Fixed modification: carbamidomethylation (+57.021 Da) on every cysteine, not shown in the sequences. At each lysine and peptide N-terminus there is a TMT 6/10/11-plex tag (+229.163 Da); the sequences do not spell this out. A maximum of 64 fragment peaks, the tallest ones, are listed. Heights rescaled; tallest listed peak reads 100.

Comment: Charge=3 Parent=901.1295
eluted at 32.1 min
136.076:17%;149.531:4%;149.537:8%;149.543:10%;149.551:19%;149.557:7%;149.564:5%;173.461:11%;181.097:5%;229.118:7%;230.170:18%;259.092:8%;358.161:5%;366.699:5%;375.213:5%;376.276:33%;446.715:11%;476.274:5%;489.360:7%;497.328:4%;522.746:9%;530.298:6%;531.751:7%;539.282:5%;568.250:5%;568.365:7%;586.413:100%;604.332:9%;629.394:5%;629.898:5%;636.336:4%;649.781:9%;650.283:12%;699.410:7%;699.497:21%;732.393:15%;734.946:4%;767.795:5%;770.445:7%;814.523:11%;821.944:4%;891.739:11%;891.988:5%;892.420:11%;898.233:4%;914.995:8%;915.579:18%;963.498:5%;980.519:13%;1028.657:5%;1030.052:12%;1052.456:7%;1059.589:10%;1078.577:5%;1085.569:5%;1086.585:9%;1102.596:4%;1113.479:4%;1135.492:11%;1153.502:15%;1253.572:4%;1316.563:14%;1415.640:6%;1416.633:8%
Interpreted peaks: 376.276 [y1]; 489.360 [y2]; 586.413 [y3]; 699.497 [y4]; 814.523 [y5]; 915.579 [y6]; 1028.657 [y7]; 476.274 [b2]; 604.332 [b3]; 732.393 [b4]; 892.420 [b5]; 1052.456 [b6]; 1153.502 [b7]; 1316.563 [b8]; 1415.640 [b9]; 1135.492 [b7-H2O]; 229.118 [int. VE]; 259.092 [int. EE]; 358.161 [int. VEE]; 136.076 [imm Y]; 230.170 [cleaved tag]; 1416.633 [b9+i]
Proposed peptide: M[Oxidation]VQQCCTYVEEITDLPIK (confidence 99%)
Calculated monoisotopic mass: 2700.3578 Da
Backbone bonds with an ion: 15 of 17
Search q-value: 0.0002
Protein match: 26S proteasome non-ATPase regulatory subunit 12 (PSMD12, O00232)
Taxon: Homo sapiens
Neutral mass: 2700.367 Da
Residues the ladder does not order: M1-V2

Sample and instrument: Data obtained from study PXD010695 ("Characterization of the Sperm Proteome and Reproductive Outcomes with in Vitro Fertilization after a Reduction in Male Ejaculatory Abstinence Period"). Species: Homo sapiens. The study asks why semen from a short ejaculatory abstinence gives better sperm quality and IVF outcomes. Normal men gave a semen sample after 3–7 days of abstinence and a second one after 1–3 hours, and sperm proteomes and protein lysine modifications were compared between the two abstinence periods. Recorded for this sample: material: sperm from semen; clinical group: normal. The digestion used trypsin. Instrument: Orbitrap Fusion (fragmentation by HCD).